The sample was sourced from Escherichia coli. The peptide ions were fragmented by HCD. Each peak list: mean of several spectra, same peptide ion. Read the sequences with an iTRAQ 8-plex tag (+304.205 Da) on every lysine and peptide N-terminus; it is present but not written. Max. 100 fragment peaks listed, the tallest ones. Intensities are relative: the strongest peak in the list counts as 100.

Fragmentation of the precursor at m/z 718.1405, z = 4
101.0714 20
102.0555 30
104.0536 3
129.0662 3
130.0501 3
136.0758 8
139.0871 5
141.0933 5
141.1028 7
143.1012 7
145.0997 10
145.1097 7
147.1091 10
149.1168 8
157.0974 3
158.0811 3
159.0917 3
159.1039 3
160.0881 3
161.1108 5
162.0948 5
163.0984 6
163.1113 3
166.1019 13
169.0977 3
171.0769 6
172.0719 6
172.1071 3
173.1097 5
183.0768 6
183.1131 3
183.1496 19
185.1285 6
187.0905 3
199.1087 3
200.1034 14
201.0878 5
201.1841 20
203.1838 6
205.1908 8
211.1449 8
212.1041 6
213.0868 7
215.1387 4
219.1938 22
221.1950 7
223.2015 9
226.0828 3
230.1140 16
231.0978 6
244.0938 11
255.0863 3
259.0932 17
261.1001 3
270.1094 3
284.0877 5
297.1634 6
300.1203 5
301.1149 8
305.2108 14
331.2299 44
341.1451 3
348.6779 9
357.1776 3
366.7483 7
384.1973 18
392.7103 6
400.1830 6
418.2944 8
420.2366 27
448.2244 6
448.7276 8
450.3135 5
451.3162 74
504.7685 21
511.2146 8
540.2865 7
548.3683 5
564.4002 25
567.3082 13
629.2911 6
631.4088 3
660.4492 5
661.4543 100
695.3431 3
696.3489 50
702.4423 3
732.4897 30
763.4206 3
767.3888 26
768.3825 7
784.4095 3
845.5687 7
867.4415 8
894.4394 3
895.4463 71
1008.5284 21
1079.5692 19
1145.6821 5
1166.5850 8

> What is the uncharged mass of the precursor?
2868.533 Da, from (m/z − 1.00728) × 4.

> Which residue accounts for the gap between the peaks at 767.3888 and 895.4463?
The gap equals 128.0575 and corresponds to glutamine (Q), which has a residue mass of 128.0586.

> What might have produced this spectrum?
DFEAQLASTETQVGNELAPLK (0.99)

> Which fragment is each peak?
y3 = 661.4543 | y1 = 451.3162 | b5 = 895.4463 | b3 = 696.3489 | y3++ = 331.2299 | immonium E = 102.0555 | y4 = 732.4897 | b1 = 420.2366 | b4 = 767.3888 | y2 = 564.4002 | b6 = 1008.5284 | immonium Q = 101.0714 | int PL-CO = 183.1496 | b7 = 1079.5692 | int TQ = 230.1140 | tag ion = 305.2108 | int AQ = 200.1034 | b2 = 567.3082 | int NE = 244.0938 | int GNE = 301.1149 | int PL = 211.1449 | b8 = 1166.5850 | a5 = 867.4415 | int TE-H2O = 213.0868 | y4++ = 366.7483 | b4 isotope = 768.3825 | y5 = 845.5687 | int AP-CO = 141.1028 | int GN = 172.0719 | int VGNE = 400.1830 | int TQ-H2O = 212.1041 | int EA-H2O = 183.0768 | int LA = 185.1285 | int TE = 231.0978 | y8 = 1145.6821 | int EA = 201.0878 | int AP = 169.0977 | int VG = 157.0974 | int AQ-CO = 172.1071 | int NEL = 357.1776 | int NE-H2O = 226.0828